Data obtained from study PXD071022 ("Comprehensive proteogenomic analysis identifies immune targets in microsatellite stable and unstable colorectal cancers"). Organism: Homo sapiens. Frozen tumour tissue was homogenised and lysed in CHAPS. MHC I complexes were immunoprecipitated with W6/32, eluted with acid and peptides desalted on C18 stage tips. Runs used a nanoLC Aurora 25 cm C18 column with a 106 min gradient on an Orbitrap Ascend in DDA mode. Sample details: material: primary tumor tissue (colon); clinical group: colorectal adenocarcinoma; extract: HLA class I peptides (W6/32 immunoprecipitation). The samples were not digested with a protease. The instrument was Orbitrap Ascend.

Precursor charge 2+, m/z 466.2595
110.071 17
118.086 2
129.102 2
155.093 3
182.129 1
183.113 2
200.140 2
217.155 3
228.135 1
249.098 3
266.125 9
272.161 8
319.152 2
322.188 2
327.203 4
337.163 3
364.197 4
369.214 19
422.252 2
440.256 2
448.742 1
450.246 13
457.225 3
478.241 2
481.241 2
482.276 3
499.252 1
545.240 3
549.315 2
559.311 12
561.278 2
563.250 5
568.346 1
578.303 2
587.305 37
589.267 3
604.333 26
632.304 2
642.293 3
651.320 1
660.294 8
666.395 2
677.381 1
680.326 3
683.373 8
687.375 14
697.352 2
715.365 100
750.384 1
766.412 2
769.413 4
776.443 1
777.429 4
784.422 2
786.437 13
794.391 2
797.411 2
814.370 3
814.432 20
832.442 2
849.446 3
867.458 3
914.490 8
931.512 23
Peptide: HLAQHQVV
Chance of being right: 99%
PTMs: none
Formula: C41H66N14O11
Share of listed intensity explained: 61%
Cleavages seen: 5 of 7
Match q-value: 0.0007
Protein match: Zinc finger and SCAN domain-containing protein 22 (ZSCAN22, P10073)
Location: 310-317
Organism: Homo sapiens
Neutral mass: 930.504 Da
Peaks accounted for: b6 = 715.365 | b5 = 587.305 | p = 931.512 | b7 = 814.432 | H immonium = 110.071 | a7 = 786.437 | b4 = 450.246 | a5 = 559.311 | internal QH = 266.125 | y3-H2O = 327.203 | y7-NH3 = 777.429 | y2 = 217.155 | internal AQH = 337.163 | y4 = 482.276 | internal QV-CO = 200.140 | b7-NH3 = 797.411 | y1 = 118.086 | b3 = 322.188 | b6-H2O = 697.352 | a4 = 422.252 | internal QV = 228.135
Likely interfering peptide: M[+15.9949]TDKAPPGV (2+), giving y3 = 272.161 | y4 = 369.214 | b5 = 563.250 | y6 = 568.346 | y7 = 683.373 | y8 = 784.422